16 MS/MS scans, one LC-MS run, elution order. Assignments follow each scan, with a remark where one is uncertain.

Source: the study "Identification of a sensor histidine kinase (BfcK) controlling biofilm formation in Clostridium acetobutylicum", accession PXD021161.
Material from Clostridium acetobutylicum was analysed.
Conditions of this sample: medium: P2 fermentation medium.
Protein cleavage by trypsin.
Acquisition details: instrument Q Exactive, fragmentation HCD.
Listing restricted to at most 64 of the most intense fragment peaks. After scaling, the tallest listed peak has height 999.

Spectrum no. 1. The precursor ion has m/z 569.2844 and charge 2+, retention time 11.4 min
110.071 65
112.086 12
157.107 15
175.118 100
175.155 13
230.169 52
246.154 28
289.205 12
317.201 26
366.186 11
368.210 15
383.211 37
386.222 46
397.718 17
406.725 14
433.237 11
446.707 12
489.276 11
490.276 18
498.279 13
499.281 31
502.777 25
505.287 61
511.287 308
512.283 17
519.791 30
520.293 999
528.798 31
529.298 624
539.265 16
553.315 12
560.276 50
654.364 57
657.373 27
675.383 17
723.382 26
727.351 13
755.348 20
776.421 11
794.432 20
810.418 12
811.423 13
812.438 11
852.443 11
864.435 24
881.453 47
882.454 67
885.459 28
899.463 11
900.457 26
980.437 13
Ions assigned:
175.118,y1 +R
246.154,y2 +A
383.211,y3 +H
553.315,y5 +GL
654.364,y6 +T
317.201,b1 +[+229.1629]-S
755.348,b5
446.707,b6 2+ +H
157.107,y1-H2O
366.186,y3-NH3
723.382,y7-H3PO4
386.222,b2-H3PO4
657.373,b5-H3PO4
794.432,b6-H3PO4
397.718,b6-H3PO4 2+
433.237,b7-H3PO4 2+
289.205,a1
727.351,a5
520.293,p-H3PO4 2+
560.276,p-H2O 2+
110.071,H immonium
112.086,R-NH3 immonium
230.169,whole tag
Likeliest peptide: [+229.1629]-SS[+79.9663]TGLHAR
Certainty: high, 95%
Calculated mass: 1136.5542 Da
Mass error: +0.0 ppm
Share of listed intensity explained: 52%
Source protein: Phosphocarrier protein HPr (CA_C1820, Q97I34)
Precursor neutral mass: 1136.554 Da
Order not shown by the fragments: G4-L5

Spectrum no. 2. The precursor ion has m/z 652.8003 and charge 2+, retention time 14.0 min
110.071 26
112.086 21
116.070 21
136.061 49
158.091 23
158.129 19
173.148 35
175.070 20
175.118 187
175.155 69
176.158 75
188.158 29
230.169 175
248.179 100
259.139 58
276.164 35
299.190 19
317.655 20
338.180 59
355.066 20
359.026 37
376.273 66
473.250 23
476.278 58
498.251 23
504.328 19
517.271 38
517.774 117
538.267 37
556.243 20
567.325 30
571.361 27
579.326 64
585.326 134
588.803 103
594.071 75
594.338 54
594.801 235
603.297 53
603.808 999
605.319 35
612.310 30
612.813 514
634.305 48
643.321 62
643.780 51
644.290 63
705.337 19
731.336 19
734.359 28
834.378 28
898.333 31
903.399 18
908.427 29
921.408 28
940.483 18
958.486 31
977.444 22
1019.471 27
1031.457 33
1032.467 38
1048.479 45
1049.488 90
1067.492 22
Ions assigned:
175.118,y1 +R
276.164,y2 +T
476.278,y4 +SI
605.319,y5 +E
734.359,y6 +E
908.427,y8 +SS
158.091,y1-NH3
259.139,y2-NH3
473.250,b3-H3PO4
731.336,b5-H3PO4
898.333,b6-H2O
603.808,p-H3PO4 2+
112.086,R-NH3 immonium
230.169,whole tag
Likeliest peptide: [+229.1629]-S[+79.9663]SSEESITR
Certainty: high, 90%
Calculated mass: 1303.5860 Da
Mass error: +0.1 ppm
Share of listed intensity explained: 37%
Source protein: Beta-casein (CSN2, P02666)
Precursor neutral mass: 1303.586 Da
Order not shown by the fragments: S6-I7

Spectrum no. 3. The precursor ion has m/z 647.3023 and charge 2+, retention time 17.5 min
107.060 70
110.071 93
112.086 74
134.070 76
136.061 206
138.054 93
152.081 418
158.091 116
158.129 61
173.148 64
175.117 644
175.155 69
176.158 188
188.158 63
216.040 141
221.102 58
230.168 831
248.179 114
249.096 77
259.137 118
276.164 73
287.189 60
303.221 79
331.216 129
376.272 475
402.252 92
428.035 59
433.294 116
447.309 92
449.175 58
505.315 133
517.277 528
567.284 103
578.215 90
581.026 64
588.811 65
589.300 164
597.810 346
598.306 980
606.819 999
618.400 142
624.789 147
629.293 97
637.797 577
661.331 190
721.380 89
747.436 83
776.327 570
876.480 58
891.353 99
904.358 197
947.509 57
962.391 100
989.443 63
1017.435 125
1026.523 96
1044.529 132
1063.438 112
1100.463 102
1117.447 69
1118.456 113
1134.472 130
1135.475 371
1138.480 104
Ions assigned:
175.117,y1 +R
276.164,y2 +T
776.327,y6
891.353,y7 +D
962.391,y8 +A
331.216,b1 +[+229.1629]-T
402.252,b2 +A
517.277,b3 +D
661.331,b5 +SG
904.358,b6 +Y[+79.9663]
1017.435,b7 +L
158.091,y1-NH3
259.137,y2-NH3
303.221,a1
989.443,a7
597.810,p-H3PO4 2+
637.797,p-H2O 2+
112.086,R-NH3 immonium
216.040,Y(ph) immonium
230.168,whole tag
Likeliest peptide: [+229.1629]-TADSGY[+79.9663]LTR via the M+1 peak
Certainty: high, 90%
Calculated mass: 1291.6012 Da
Share of listed intensity explained: 42%
Source protein: DNA-directed RNA polymerase subunit beta' (rpoC, Q97EH0)
Precursor neutral mass: 1292.590 Da (M+1 peak)
Order not shown by the fragments: S4-G5

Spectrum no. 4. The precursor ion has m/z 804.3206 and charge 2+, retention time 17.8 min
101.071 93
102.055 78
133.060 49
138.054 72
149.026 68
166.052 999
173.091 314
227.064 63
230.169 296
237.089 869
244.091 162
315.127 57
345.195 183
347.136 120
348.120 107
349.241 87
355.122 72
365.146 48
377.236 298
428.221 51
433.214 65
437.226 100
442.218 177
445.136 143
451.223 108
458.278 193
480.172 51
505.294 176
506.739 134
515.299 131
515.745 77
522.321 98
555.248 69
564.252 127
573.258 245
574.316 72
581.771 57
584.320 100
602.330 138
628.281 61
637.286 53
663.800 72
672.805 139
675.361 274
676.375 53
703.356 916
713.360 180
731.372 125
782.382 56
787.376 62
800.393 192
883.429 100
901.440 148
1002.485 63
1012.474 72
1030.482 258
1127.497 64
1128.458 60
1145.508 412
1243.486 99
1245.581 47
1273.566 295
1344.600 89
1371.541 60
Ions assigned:
166.052,y1 +M[+15.9949]
237.089,y2 +A
365.146,y3 +Q
480.172,y4 +D
345.195,b1 +[+229.1629]-D
458.278,b2 +I
515.299,b3 +G
602.330,b4 +S
731.372,b5 +E
1128.458,b8 +S[+79.9663]TE
1243.486,b9 +D
1371.541,b10 +Q
173.091,y2-CH4SO
347.136,y3-H2O
348.120,y3-NH3
584.320,b4-H2O
713.360,b5-H2O
800.393,b6-H3PO4
901.440,b7-H3PO4
1030.482,b8-H3PO4
1145.508,b9-H3PO4
1273.566,b10-H3PO4
1344.600,b11-H3PO4
244.091,int DQ
315.127,int DQA
101.071,Q immonium
102.055,E immonium
230.169,whole tag
Likeliest peptide: [+229.1629]-DIGSES[+79.9663]TEDQAM[+15.9949]
Certainty: moderate, 80%
Lower-ranked matches: [+229.1629]-DIGSEST[+79.9663]EDQAM[+15.9949] (very low, 15%)
Same sequence; the site is what is uncertain.
Source protein: Alpha-S1-casein (CSN1S1, P02662)
Precursor neutral mass: 1606.627 Da

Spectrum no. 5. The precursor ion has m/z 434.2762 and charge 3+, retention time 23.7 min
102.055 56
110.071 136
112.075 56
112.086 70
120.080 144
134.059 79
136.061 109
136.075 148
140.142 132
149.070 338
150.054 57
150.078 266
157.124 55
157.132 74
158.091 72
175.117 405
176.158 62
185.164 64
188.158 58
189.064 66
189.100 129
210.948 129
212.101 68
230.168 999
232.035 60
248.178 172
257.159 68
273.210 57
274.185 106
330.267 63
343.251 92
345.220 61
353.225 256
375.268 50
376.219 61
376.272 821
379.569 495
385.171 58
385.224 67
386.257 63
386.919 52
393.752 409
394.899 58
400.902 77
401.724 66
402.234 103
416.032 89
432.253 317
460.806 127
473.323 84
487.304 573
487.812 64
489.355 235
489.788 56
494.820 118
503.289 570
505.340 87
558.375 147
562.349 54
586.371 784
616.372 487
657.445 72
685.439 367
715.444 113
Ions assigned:
175.117,y1 +R
274.185,y2 +V
345.220,y3 +A
432.253,y4 +S
503.289,y5 +A
616.372,y6 +I
715.444,y7 +V
487.304,b2 +K[+229.1629]E
586.371,b3 +V
685.439,b4 +V
158.091,y1-NH3
257.159,y2-NH3
330.267,a1
558.375,a3
657.445,a4
102.055,E immonium
112.086,R-NH3 immonium
230.168,whole tag
Likeliest peptide: K[+229.1629]EVVIASAVR
Certainty: very high, 98%
Calculated mass: 1299.8077 Da
Mass error: -0.7 ppm
Share of listed intensity explained: 47%
Source protein: Acetyl-CoA acetyltransferase (thlA, P45359)
Precursor neutral mass: 1299.807 Da
Order not shown by the fragments: K1-E2

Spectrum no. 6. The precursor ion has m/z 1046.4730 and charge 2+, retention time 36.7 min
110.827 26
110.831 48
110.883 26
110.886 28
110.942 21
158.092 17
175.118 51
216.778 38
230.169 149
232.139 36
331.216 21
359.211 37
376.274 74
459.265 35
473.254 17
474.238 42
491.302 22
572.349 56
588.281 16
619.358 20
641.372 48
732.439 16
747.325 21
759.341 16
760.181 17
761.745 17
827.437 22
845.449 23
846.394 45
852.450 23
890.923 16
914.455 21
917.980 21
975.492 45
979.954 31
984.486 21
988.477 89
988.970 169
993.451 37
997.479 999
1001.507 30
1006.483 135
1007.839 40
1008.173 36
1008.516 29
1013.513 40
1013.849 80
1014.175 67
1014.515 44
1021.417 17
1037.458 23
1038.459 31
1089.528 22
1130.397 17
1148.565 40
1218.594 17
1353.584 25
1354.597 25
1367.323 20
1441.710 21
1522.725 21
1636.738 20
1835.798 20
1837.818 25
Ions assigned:
175.118,y1 +R
232.139,y2 +G
459.265,y4 +NI
572.349,y5 +I
845.449,y8 +AN[+0.9840]S
359.211,b1 +[+229.1629]-E
473.254,b2 +N
747.325,b4 +NC[+57.0215]
846.394,b5 +V
158.092,y1-NH3
641.372,y6-H2O
827.437,y8-H2O
1148.565,y11-H3PO4
331.216,a1
997.479,p-H3PO4 2+
1037.458,p-H2O 2+
230.169,whole tag
Likeliest peptide: [+229.1629]-ENNC[+57.0215]VFS[+79.9663]SAN[+0.9840]SINIGR
Certainty: high, 90%
Calculated mass: 2090.9295 Da
Mass error: +0.9 ppm
Share of listed intensity explained: 49%
Source protein: Threonine synthase (thrC, Q97KC0)
Precursor neutral mass: 2090.931 Da
Order not shown by the fragments: N3-C4, F6-S8, A9-S11, N13-I14

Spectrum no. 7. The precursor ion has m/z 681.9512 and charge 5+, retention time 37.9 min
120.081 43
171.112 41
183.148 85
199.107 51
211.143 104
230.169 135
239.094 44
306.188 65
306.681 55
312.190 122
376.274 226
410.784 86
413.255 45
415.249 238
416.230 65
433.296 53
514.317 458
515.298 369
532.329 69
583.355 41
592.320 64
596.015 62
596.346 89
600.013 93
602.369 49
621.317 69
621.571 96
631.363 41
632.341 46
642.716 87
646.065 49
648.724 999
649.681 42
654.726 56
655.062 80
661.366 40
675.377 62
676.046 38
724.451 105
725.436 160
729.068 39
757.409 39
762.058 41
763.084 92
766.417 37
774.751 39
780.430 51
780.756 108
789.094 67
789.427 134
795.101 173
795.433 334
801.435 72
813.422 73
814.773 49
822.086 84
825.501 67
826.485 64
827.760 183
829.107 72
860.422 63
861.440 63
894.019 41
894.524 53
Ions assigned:
376.274,y1 +K[+229.1629]
410.784,y3 2+ +SK[+229.1629]
532.329,y5 2+ +EN
415.249,b2 +[+229.1629]-NA
514.317,b3 +V
724.451,b5 +PI
825.501,b6 +T
631.363,y7-H3PO4 2+
230.169,whole tag
Likeliest peptide: [+229.1629]-NAVPITPT[+79.9663]LN[+0.9840]REQLSTS[+79.9663]EENSK[+229.1629]K[+229.1629] via the M+1 peak
Certainty: very low, 35%
Lower-ranked matches: [+229.1629]-NAVPITPT[+79.9663]LNREQ[+0.9840]LSTS[+79.9663]EENSK[+229.1629]K[+229.1629] via the M+1 peak (very low, 10%); [+229.1629]-NAVPITPT[+79.9663]LNREQLSTS[+79.9663]EEN[+0.9840]SK[+229.1629]K[+229.1629] via the M+1 peak (very low, 5%)
Precursor neutral mass: 3404.720 Da (M+1 peak)

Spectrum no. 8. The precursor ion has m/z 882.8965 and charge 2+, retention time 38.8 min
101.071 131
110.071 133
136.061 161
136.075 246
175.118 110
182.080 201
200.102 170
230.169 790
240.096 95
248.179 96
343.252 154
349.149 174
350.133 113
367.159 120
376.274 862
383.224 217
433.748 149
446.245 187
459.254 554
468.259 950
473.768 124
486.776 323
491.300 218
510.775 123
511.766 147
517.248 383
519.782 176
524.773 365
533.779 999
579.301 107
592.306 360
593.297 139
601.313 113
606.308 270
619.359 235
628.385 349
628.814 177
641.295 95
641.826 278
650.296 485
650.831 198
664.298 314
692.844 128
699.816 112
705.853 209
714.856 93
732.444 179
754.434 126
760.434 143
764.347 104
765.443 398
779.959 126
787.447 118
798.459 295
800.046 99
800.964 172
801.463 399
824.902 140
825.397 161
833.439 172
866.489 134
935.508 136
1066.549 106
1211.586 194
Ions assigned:
182.080,y1 +Y
367.159,y3 +QG
343.252,b1 +[+229.1629]-I
628.385,b4 +IGD
765.443,b5 +H
866.489,b6 +T
433.748,b6 2+
517.248,b7 2+ +S[+79.9663]
664.298,b9 2+ +MY
699.816,b10 2+ +A
349.149,y3-H2O
350.133,y3-NH3
935.508,b7-H3PO4
468.259,b7-H3PO4 2+
1066.549,b8-H3PO4
533.779,b8-H3PO4 2+
650.831,b10-H3PO4 2+
714.856,b11-H3PO4 2+
101.071,Q immonium
110.071,H immonium
136.075,Y immonium
230.169,whole tag
Likeliest peptide: [+229.1629]-IIGDHTS[+79.9663]MYAQGY
Certainty: very high, 98%
Calculated mass: 1763.7793 Da
Mass error: -0.5 ppm
Share of listed intensity explained: 42%
Source protein: Pyruvate:ferredoxin oxidoreductase (CA_C2229, Q97GY6)
Precursor neutral mass: 1763.778 Da
Order not shown by the fragments: I2-D4, M8-Y9, Q11-G12

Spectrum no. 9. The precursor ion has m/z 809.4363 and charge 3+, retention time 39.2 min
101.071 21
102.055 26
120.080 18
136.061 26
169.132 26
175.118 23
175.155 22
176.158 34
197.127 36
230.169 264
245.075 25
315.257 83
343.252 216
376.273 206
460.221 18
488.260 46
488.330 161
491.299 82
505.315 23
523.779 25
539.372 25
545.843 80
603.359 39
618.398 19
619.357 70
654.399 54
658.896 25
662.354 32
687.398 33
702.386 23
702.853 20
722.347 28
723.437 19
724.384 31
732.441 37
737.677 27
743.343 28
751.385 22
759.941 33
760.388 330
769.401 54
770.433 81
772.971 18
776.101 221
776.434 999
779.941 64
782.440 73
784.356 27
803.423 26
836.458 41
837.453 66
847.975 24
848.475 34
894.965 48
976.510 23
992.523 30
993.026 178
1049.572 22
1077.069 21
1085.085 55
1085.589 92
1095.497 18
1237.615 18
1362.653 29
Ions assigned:
376.273,y1 +K[+229.1629]
505.315,y2 +E
618.398,y3 +I
488.330,y4 2+ +K[+229.1629]
545.843,y5 2+ +D
603.359,y6 2+ +D
343.252,b1 +[+229.1629]-L
539.372,b3 +PV
654.399,b4 +N[+0.9840]
687.398,y8-H3PO4 2+
779.941,y10-H3PO4 2+
837.453,y11-H3PO4 2+
894.965,y12-H3PO4 2+
993.026,y14-H3PO4 2+
1237.615,b10-H3PO4
976.510,b14-H3PO4 2+
315.257,a1
776.434,p-H3PO4 3+
803.423,p-NH3 3+
169.132,int PV-CO
197.127,int PV
102.055,E immonium
230.169,whole tag
Likeliest peptide: [+229.1629]-LPVN[+0.9840]DANVS[+79.9663]DDK[+229.1629]IEK[+229.1629] via the M+1 peak
Certainty: high, 90%
Calculated mass: 2424.2758 Da
Share of listed intensity explained: 59%
Source protein: Electron transfer flavoprotein subunit alpha (etfA, P52039)
Precursor neutral mass: 2425.287 Da (M+1 peak)
Order not shown by the fragments: P2-V3, D5-S9

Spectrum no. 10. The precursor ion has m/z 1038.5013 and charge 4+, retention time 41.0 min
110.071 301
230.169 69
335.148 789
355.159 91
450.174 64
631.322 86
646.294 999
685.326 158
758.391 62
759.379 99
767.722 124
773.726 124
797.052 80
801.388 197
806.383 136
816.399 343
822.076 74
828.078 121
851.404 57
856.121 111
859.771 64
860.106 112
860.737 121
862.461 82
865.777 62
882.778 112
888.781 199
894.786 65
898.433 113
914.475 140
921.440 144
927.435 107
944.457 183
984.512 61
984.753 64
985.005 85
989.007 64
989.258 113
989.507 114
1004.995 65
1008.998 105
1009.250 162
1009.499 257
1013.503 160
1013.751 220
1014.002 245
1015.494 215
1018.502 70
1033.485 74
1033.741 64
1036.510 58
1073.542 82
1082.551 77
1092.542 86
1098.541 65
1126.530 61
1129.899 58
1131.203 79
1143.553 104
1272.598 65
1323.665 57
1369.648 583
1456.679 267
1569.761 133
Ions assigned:
335.148,y2 +C[+57.0215]R
450.174,y3 +D
646.294,y5 +PV
759.379,y6 +I
816.399,y7 +G
944.457,y8 +Q
1015.494,y9 +A
1143.553,y10 +Q
1272.598,y11 +E
1369.648,y12 +P
685.326,y12 2+
1456.679,y13 +S
1569.761,y14 +L
631.322,b4
806.383,b18 3+
860.737,b19 3+ +Y
898.433,b20 3+ +L
927.435,b21 3+ +S
1126.530,y10-NH3
801.388,b6-H3PO4
914.475,b7-H3PO4
1013.503,p-H3PO4 4+
1033.485,p-H2O 4+
1033.741,p-NH3 4+
355.159,int PEQ
110.071,H immonium
230.169,whole tag
1013.751,p-H3PO4 4+ isotope
1014.002,p-H3PO4 4+ 2nd isotope
Likeliest peptide: [+229.1629]-ASNES[+79.9663]TITT[+79.9663]TNK[+229.1629]VVGSAHYLSPEQAQGIPVDC[+57.0215]R via the M+2 peak
Certainty: very low, 15%
Lower-ranked matches: [+229.1629]-ASNES[+79.9663]TITTT[+79.9663]NK[+229.1629]VVGSAHYLSPEQAQGIPVDC[+57.0215]R via the M+2 peak (very low, 15%); [+229.1629]-ASNES[+79.9663]TITTTNK[+229.1629]VVGS[+79.9663]AHYLSPEQAQGIPVDC[+57.0215]R via the M+2 peak (very low, 10%); [+229.1629]-ASNES[+79.9663]TIT[+79.9663]TTNK[+229.1629]VVGSAHYLSPEQAQGIPVDC[+57.0215]R via the M+2 peak (very low, 10%)
Same sequence; the site is what is uncertain.
Precursor neutral mass: 4149.976 Da (M+2 peak)

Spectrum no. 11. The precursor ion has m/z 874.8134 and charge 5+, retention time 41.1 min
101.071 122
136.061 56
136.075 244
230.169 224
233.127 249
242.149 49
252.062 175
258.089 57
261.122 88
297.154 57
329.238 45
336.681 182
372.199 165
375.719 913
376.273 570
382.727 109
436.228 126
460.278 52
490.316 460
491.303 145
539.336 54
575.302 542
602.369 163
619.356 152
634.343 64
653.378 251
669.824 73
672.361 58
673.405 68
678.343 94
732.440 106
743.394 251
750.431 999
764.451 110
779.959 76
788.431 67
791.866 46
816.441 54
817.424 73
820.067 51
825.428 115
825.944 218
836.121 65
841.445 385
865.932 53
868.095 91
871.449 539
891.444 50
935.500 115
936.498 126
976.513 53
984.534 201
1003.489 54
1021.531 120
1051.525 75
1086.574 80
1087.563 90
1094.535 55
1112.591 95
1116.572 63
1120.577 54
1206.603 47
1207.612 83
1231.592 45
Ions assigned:
376.273,y1 +K[+229.1629]
490.316,y2 +N
653.378,y3 +Y
750.431,y4 +P
375.719,y4 2+
936.498,y6 +GE
1051.525,y7 +N[+0.9840]
329.238,b1 +[+229.1629]-V
460.278,b2 +M
575.302,b3 +D
672.361,b4 +P
743.394,b5 +A
871.449,b6 +Q
984.534,b7 +I
1112.591,b8 +Q
233.127,int PY-CO
242.149,int QI
261.122,int PY
297.154,int PAQ
101.071,Q immonium
136.075,Y immonium
230.169,whole tag
Likeliest peptide: [+229.1629]-VMDPAQIQNES[+79.9663]NPNNK[+229.1629]LDNDDTYYN[+0.9840]GEPYNK[+229.1629] via the M+1 peak
Certainty: low, 55%
Lower-ranked matches: [+229.1629]-VMDPAQIQNES[+79.9663]NPNNK[+229.1629]LDNDDTYYNGEPYNK[+229.1629] via the M+2 peak (very low, 10%); [+229.1629]-VMDPAQIQNESNPNNK[+229.1629]LDNDDT[+79.9663]YYNGEPYNK[+229.1629] via the M+2 peak (very low, 10%); [+229.1629]-VMDPAQIQNESNPNNK[+229.1629]LDNDDTYY[+79.9663]NGEPYNK[+229.1629] via the M+2 peak (very low, 5%)
Precursor neutral mass: 4369.031 Da (M+1 peak)

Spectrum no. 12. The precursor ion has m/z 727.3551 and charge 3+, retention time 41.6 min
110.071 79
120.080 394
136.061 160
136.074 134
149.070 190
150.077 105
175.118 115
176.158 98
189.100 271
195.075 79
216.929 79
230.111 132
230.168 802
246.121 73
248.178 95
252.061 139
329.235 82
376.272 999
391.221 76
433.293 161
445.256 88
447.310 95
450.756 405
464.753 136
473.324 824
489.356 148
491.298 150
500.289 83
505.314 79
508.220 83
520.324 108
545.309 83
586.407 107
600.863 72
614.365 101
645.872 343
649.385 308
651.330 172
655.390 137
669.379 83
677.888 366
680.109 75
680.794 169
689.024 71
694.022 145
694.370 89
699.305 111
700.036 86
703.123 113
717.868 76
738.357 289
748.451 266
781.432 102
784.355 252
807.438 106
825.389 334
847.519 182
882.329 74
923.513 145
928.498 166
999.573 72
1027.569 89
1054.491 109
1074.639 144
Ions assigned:
376.272,y1 +K[+229.1629]
491.298,y2 +D
651.330,y3 +C[+57.0215]
738.357,y4 +S
825.389,y5 +S
1054.491,y7 +TQ
445.256,b2 +[+229.1629]-NT
655.390,b4 +PL
781.432,b6-H3PO4
928.498,b7-H3PO4
1027.569,b8-H3PO4
120.080,F immonium
230.168,whole tag
Likeliest peptide: [+229.1629]-NTPLGS[+79.9663]FVTQSSC[+57.0215]DK[+229.1629] via the M+1 peak
Certainty: very high, 99%
Calculated mass: 2178.0434 Da
Share of listed intensity explained: 33%
Source protein: Chaperone protein DnaJ (dnaJ, P30725)
Precursor neutral mass: 2179.043 Da (M+1 peak)
Order not shown by the fragments: N1-T2, P3-L4, G5-V8, T9-Q10

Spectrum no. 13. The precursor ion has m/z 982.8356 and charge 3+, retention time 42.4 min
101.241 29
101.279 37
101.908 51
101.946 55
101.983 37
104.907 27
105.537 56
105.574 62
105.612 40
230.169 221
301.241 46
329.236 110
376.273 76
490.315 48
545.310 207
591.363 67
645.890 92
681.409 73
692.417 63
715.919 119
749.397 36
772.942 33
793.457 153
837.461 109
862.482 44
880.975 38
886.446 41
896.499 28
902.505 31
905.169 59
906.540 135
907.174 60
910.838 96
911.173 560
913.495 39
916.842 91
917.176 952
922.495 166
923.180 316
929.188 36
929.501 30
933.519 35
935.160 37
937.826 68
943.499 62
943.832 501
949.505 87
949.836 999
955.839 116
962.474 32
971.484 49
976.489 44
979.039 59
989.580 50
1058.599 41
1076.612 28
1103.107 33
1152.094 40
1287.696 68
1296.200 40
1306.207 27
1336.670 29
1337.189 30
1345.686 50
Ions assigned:
376.273,y1 +K[+229.1629]
490.315,y2 +N
591.363,y3 +T
793.457,y5 +TT
906.540,y6 +I
329.236,b1 +[+229.1629]-V
545.310,b3 +TD
749.397,b5 +FG
862.482,b6 +I
933.519,b7 +A
645.890,b8 2+ +K[+229.1629]
681.409,b9 2+ +A
886.446,b12 2+ +S[+79.9663]NE
989.580,y7-H3PO4
1076.612,y8-H3PO4
1152.094,y17-H3PO4 2+
715.919,b10-H3PO4 2+
772.942,b11-H3PO4 2+
837.461,b12-H3PO4 2+
880.975,b13-H3PO4 2+
971.484,b14-H3PO4 2+
301.241,a1
949.836,p-H3PO4 3+
976.489,p-H2O 3+
230.169,whole tag
Likeliest peptide: [+229.1629]-VTDFGIAK[+229.1629]AS[+79.9663]NEST[+79.9663]ITTTNK[+229.1629] via the M+1 peak
Certainty: high, 90%
Lower-ranked matches: [+229.1629]-VTDFGIAK[+229.1629]AS[+79.9663]NES[+79.9663]TITTTNK[+229.1629] via the M+1 peak (very low, 5%)
Same sequence; the site is what is uncertain.
Calculated mass: 2944.4804 Da
Share of listed intensity explained: 41%
Source protein: Probable serine/threonine-protein kinase CA_C1728 (CA_C1728, Q97IC2)
Precursor neutral mass: 2945.485 Da (M+1 peak)
Order not shown by the fragments: T2-D3, F4-G5, S10-E12, S13-T14

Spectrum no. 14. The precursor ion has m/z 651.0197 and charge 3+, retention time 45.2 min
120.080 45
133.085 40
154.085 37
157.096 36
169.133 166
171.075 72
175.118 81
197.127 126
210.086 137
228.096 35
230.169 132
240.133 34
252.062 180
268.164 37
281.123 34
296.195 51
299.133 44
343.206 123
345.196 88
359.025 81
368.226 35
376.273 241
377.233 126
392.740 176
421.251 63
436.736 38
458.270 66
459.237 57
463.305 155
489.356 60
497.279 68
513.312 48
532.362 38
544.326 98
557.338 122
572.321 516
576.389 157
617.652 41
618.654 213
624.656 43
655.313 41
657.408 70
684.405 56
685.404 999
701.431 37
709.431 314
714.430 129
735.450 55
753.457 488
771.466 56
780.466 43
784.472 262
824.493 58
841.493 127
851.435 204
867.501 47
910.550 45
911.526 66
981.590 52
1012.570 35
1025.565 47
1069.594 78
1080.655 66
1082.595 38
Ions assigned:
175.118,y1 +R
655.313,y5
851.435,y7 +PV
345.196,b1 +[+229.1629]-N[+0.9840]
459.237,b3 +GG
572.321,b4 +I
685.404,b5 +L
784.472,b6 +V
841.493,b7 +G
458.270,y4-H3PO4
557.338,y5-H3PO4
753.457,y7-H3PO4
377.233,y7-H3PO4 2+
824.493,y8-H3PO4
911.526,y9-H3PO4
1012.570,y10-H3PO4
1069.594,y11-H3PO4
1082.595,b10-H2O
544.326,a4
657.408,a5
157.096,int VG
169.133,int PV-CO
197.127,int PV
268.164,int APV
296.195,int PVV
230.169,whole tag
Likeliest peptide: [+229.1629]-N[+0.9840]GGILVGTSAPVVLT[+79.9663]SR
Certainty: high, 90%
Calculated mass: 1950.0390 Da
Mass error: -0.9 ppm
Share of listed intensity explained: 57%
Source protein: Phosphate butyryltransferase (ptb, P58255)
Precursor neutral mass: 1950.037 Da
Order not shown by the fragments: T8-A10, P11-V12, V13-S16

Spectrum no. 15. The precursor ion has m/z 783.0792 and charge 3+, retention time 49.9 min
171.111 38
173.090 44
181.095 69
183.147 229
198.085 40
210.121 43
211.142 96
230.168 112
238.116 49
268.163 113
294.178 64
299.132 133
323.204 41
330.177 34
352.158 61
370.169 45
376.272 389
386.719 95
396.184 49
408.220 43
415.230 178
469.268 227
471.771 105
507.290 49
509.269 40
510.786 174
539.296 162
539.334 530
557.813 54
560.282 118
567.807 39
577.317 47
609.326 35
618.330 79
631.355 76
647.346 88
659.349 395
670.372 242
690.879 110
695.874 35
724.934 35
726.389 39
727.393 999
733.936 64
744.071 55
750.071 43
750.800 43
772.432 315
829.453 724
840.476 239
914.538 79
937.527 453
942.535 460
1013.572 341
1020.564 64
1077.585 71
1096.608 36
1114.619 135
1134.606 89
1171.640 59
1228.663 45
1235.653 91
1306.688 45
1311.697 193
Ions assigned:
376.272,y1 +K[+229.1629]
539.334,y2 +Y
670.372,y3 +M
727.393,y4 +G
840.476,y5 +L
937.527,y6 +P
469.268,y6 2+
560.282,b3 +[+229.1629]-ENS
659.349,b4 +V
772.432,b5 +L
829.453,b6 +G
942.535,b7 +L
1013.572,b8 +A
1114.619,b9 +T
1171.640,b10 +G
1228.663,b11 +G
1020.564,y7-H3PO4
510.786,y7-H3PO4 2+
1077.585,y8-H3PO4
539.296,y8-H3PO4 2+
1134.606,y9-H3PO4
567.807,y9-H3PO4 2+
1235.653,y10-H3PO4
618.330,y10-H3PO4 2+
1306.688,y11-H3PO4
1096.608,b9-H2O
1311.697,b12-H3PO4
631.355,a4
914.538,a7
750.071,p-H3PO4 3+
171.111,int LG
173.090,int AT
183.147,int PL-CO
211.142,int PL
268.163,int PLG
230.168,whole tag
Likeliest peptide: [+229.1629]-ENSVLGLATGGT[+79.9663]PLGMYK[+229.1629] via the M+1 peak
Certainty: very high, 99%
Calculated mass: 2345.2108 Da
Share of listed intensity explained: 81%
Source protein: Glucosamine-6-phosphate deaminase (nagB, Q97MK9)
Precursor neutral mass: 2346.216 Da (M+1 peak)
Order not shown by the fragments: E1-S3

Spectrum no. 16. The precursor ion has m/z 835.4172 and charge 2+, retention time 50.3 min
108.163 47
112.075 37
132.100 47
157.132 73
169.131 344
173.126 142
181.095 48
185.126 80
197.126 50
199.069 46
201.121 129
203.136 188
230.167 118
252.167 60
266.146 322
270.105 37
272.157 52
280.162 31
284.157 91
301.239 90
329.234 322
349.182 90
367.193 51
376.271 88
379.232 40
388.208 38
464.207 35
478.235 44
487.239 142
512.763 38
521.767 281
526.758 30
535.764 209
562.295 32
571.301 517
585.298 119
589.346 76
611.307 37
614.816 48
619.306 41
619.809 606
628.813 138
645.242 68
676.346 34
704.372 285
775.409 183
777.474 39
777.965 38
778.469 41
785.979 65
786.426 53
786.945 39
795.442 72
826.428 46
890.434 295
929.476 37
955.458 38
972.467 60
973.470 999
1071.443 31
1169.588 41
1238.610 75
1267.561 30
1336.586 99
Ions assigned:
132.100,y1 +L
203.136,y2 +A
329.234,b1 +[+229.1629]-V
589.346,b3 +PY
704.372,b4 +D
775.409,b5 +A
890.434,b6 +D
1071.443,b7 +T[+79.9663]
1267.561,b9 +PV
185.126,y2-H2O
973.470,b7-H3PO4
1169.588,b9-H3PO4
1336.586,b10-H2O
301.239,a1
786.426,p-H3PO4 2+
266.146,int PVS-H2O
272.157,int SIA
284.157,int PVS
230.167,whole tag
Likeliest peptide: [+229.1629]-VPYDADT[+79.9663]PVSIAL
Certainty: very high, 99%
Calculated mass: 1668.8215 Da
Mass error: -1.0 ppm
Share of listed intensity explained: 44%
Source protein: Probable serine/threonine-protein kinase CA_C1728 (CA_C1728, Q97IC2)
Precursor neutral mass: 1668.820 Da
Order not shown by the fragments: P2-Y3, P8-V9, S10-I11